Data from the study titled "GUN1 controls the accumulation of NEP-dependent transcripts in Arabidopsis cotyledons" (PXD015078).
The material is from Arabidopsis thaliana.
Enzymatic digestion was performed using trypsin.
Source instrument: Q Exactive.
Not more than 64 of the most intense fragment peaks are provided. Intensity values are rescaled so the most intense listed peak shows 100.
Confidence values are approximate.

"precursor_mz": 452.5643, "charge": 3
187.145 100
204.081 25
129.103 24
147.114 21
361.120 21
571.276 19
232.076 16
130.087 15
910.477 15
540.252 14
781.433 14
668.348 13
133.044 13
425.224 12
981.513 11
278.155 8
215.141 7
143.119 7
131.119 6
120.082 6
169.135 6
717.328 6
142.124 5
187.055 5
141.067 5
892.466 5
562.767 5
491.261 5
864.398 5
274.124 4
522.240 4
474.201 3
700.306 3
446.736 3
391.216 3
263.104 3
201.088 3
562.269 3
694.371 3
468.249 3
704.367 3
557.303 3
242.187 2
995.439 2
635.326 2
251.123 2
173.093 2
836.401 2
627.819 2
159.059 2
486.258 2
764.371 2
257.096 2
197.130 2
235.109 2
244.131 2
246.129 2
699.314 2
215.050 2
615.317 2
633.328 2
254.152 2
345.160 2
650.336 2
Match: TLC[Carbamidomethyl]AELKDFMK, 0.99
Calculated mass: 1354.6625 Da; Backbone bonds with an ion: 10 of 10; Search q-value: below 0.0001; Neutral mass: 1354.671 Da; Residues whose order the peaks leave open: none
Annotation: {"120.08": "immonium F", "129.10": "y1-H2O", "130.09": "y1-NH3", "133.04": "immonium C(cam)", "147.11": "y1", "173.09": "int(AE-CO)", "187.15": "a2", "197.13": "b2-H2O", "201.09": "int(AE)", "204.08": "int(C[Carbamidomethyl]A-CO)", "215.14": "b2", "232.08": "int(C[Carbamidomethyl]A)", "235.11": "int(DF-CO)", "242.19": "int(LK)", "244.13": "int(KD)", "246.13": "int(LC[Carbamidomethyl]-CO)", "263.10": "int(DF)", "274.12": "int(LC[Carbamidomethyl])", "278.16": "y2", "345.16": "int(LC[Carbamidomethyl]A)", "361.12": "int(C[Carbamidomethyl]AE)", "391.22": "y6(2+)", "425.22": "y3", "446.74": "y7-H2O(2+)", "474.20": "int(LC[Carbamidomethyl]AE)", "486.26": "int(ELKD)", "491.26": "y8(2+)", "522.24": "y4-H2O", "540.25": "y4", "562.27": "y9-H2O(2+)", "562.77": "y9-NH3(2+)", "571.28": "y9(2+)", "627.82": "y10(2+)", "650.34": "y5-H2O", "668.35": "y5", "781.43": "y6", "892.47": "y7-H2O", "910.48": "y7", "981.51": "y8"}